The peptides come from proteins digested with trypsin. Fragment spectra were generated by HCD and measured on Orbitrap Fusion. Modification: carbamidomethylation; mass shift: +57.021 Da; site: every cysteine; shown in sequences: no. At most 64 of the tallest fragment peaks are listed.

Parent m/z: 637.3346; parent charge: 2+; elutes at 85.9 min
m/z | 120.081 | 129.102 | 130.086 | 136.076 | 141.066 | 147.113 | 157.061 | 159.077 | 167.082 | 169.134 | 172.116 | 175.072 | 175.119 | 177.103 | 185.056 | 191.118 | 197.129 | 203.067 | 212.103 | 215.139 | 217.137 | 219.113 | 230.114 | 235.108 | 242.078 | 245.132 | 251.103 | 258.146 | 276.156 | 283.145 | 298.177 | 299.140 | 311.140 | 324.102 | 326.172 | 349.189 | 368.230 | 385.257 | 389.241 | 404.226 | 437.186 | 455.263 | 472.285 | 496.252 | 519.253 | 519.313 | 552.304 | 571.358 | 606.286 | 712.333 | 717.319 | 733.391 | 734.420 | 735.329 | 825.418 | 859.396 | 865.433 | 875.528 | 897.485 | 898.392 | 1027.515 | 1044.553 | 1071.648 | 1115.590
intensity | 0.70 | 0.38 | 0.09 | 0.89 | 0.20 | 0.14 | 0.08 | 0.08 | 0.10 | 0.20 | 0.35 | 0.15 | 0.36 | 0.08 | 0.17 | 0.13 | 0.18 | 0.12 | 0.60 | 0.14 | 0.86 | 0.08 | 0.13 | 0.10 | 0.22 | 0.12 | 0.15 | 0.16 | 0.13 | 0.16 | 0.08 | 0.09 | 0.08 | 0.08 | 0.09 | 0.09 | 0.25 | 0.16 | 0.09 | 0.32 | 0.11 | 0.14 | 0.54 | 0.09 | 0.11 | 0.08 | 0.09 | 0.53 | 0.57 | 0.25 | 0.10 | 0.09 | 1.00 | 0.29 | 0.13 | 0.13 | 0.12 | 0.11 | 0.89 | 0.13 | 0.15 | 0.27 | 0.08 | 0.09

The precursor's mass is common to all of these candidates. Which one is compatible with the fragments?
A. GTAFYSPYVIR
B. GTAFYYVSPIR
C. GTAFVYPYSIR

The answer is GTAFYYVSPIR, option B. Totals of matched b and y ions: 7 for A, 10 for B and 6 for C.

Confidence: very high
Fragment annotation:
mz,ion
120.08,immonium F
136.08,immonium Y
141.07,b2-H2O
159.08,b2
175.12,y1
191.12,internal-AF-CO
212.10,b3-H2O
219.11,internal-AF
230.11,b3
283.15,internal-FY-CO
298.18,internal-SPI
311.14,internal-FY
368.23,y3-NH3
385.26,y3
455.26,y4-NH3
472.29,y4
571.36,y5
734.42,y6
897.49,y7
1044.55,y8
1115.59,y9